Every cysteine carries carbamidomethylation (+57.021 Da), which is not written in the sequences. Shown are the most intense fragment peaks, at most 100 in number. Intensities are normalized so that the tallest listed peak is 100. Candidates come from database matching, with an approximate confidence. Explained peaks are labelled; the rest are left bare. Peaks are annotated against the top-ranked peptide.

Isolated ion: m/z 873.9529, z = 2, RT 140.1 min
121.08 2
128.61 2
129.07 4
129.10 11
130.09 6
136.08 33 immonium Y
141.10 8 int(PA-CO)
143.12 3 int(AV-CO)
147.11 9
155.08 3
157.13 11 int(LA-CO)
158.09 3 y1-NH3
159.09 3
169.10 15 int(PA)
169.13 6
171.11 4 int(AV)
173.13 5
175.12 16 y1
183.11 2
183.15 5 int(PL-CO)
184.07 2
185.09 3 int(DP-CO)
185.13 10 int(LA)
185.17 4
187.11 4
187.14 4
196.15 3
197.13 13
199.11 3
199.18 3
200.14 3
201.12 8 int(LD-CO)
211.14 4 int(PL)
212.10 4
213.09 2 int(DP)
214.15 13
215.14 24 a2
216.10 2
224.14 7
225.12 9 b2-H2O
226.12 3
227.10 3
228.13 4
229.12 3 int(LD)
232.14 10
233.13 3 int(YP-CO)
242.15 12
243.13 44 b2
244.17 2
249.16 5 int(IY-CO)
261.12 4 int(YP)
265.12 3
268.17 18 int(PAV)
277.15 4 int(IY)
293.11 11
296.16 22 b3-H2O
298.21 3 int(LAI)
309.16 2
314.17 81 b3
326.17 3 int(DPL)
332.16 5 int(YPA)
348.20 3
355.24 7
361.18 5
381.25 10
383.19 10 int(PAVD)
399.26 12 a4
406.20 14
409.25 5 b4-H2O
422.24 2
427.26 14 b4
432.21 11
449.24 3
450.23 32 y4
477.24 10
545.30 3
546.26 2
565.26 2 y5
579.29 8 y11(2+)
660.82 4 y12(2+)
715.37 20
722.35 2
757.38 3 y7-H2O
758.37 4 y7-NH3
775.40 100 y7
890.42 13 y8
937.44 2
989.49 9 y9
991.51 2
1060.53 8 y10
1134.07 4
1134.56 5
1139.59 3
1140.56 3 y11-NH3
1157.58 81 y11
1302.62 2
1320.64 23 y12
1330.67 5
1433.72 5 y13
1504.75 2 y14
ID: ELAIYPAVDPLDSTSR, 99%
Molecular formula: C77H123N19O27 | Explained intensity: 71% | Backbone bonds with an ion: 11 of 15 | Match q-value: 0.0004 | From protein: ATP synthase subunit beta, mitochondrial (atp-2, P46561) | Precursor neutral mass: 1745.891 Da | Specificity: one end was not made by the enzyme

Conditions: Organisms in this study: Caenorhabditis elegans and Homo sapiens. The digestion used trypsin. Instrument: Q Exactive HF; fragmentation: HCD.